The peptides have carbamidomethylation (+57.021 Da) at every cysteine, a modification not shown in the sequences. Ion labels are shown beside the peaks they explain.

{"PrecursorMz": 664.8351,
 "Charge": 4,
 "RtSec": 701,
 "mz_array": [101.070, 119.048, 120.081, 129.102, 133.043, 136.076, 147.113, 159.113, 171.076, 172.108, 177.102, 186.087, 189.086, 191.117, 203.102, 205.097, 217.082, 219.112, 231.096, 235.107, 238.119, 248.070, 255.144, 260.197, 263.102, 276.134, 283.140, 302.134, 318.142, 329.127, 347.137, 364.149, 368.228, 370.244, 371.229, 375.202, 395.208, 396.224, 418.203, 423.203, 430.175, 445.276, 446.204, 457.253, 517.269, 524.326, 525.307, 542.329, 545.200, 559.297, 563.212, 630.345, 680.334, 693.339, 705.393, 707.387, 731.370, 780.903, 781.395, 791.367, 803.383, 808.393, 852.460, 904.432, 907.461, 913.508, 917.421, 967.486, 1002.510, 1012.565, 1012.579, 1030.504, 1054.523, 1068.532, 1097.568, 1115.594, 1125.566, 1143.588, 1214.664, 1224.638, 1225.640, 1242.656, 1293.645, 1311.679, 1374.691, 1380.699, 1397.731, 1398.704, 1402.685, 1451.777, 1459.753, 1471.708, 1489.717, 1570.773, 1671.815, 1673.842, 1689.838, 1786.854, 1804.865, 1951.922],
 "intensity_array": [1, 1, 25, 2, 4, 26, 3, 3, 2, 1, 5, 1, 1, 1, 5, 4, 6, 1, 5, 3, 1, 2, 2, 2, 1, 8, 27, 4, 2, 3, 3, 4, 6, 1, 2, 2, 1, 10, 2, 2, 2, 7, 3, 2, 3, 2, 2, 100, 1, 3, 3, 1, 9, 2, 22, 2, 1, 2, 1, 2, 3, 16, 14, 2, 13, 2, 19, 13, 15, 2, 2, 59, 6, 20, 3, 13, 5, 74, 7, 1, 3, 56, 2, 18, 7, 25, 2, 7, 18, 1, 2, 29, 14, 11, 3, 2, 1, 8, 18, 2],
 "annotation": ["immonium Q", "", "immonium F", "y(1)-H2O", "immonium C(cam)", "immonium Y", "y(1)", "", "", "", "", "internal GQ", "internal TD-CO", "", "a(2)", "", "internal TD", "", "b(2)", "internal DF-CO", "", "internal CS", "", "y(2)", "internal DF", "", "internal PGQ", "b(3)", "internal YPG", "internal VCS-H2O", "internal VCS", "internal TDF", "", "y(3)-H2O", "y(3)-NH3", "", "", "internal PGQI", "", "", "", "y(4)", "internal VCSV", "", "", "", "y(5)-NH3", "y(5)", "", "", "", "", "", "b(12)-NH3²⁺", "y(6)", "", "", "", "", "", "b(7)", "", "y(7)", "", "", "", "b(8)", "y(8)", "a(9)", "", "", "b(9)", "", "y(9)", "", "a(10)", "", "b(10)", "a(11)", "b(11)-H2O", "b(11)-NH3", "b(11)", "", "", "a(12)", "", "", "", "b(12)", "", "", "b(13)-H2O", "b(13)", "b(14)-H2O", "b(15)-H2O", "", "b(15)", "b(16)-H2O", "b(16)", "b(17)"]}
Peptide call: TEALNHHNLLVCSVTDFYPGQIK
Estimated probability: 0.99
Modifications: only the fixed ones; Molecular formula: C118H182N32O36S; Precursor error: -0.1 ppm; Explained intensity: 79%; Precursor neutral mass: 2655.311 Da

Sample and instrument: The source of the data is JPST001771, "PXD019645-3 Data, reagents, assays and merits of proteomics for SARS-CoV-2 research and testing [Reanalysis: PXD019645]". Sample conditions: material: cells. The proteins underwent trypsin digestion. Data acquired on Orbitrap Fusion Lumos.